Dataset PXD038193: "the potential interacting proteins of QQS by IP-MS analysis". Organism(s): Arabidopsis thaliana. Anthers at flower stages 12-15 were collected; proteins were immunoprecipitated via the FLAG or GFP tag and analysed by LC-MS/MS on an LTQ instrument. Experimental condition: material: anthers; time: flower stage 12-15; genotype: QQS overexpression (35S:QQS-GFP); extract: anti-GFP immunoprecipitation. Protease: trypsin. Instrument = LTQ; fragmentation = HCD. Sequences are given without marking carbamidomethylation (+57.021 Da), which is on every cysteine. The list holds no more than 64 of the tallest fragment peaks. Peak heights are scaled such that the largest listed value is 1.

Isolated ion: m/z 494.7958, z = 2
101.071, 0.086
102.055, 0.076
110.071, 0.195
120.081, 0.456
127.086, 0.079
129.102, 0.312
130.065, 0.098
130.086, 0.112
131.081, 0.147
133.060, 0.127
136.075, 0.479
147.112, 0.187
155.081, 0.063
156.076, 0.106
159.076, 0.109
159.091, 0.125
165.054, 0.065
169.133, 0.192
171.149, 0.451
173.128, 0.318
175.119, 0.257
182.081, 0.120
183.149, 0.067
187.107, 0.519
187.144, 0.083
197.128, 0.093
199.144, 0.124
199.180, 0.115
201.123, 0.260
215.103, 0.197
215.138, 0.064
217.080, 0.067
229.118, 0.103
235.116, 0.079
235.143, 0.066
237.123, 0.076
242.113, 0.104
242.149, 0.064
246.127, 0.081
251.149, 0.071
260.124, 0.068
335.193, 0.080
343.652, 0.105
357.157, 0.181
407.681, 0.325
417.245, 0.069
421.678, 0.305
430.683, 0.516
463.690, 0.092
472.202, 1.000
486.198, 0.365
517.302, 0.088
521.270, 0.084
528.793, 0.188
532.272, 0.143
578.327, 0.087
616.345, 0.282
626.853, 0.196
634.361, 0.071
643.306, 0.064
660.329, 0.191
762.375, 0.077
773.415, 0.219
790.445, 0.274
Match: VVGVLWSTK
Confidence in the match: confident
Could also be: n/a
Mods: none
Molecular formula: C47H77N11O12
Monoisotopic mass: 987.5753 Da
Error: +1.7 ppm
Matched intensity: 20%
Backbone bonds with an ion: 5 of 8
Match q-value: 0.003
Residues whose order the peaks leave open: G3-V4, S7-T8
Fragment ions:
a2	171.149
y1-H2O	129.102
y5-H2O	616.345
y7	790.445
y7-NH3	773.415
y1	147.112
W immonium	159.091
b2	199.144
y1-NH3	130.086
y4	521.270
y3	335.193
y5	634.361